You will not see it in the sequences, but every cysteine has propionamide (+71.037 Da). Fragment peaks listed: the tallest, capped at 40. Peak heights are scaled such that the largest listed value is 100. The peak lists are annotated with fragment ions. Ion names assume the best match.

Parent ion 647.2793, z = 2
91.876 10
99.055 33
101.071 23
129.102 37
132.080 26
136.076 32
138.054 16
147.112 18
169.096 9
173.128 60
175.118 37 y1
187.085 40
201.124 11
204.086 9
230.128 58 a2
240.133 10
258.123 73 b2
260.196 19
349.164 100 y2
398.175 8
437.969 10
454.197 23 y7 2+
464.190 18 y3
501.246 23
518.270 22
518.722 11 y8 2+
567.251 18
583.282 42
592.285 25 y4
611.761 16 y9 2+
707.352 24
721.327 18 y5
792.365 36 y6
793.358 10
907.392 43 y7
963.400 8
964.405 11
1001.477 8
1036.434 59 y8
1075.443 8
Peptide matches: {"AWEDAEKDCR": "99%"}
Mods: only the fixed ones
Chemical formula: C53H80N16O20S
Calculated mass: 1292.5456 Da
Precursor error: -1.2 ppm
Order not shown by the fragments: none

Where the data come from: The sample was prepared from Homo sapiens. Pathological Tau was isolated from post-mortem brain tissue of people with different tauopathies to find disease-specific molecular features. This subset compares progressive supranuclear palsy, corticobasal degeneration and Pick's disease in one brain region (Brodmann area 39). Sample details: material: brain tissue, Brodmann area 39; extract: sarkosyl-insoluble fraction; clinical group: Pick's disease. Protein digestion was performed with trypsin. Instrument: Q Exactive HF; fragmentation: HCD.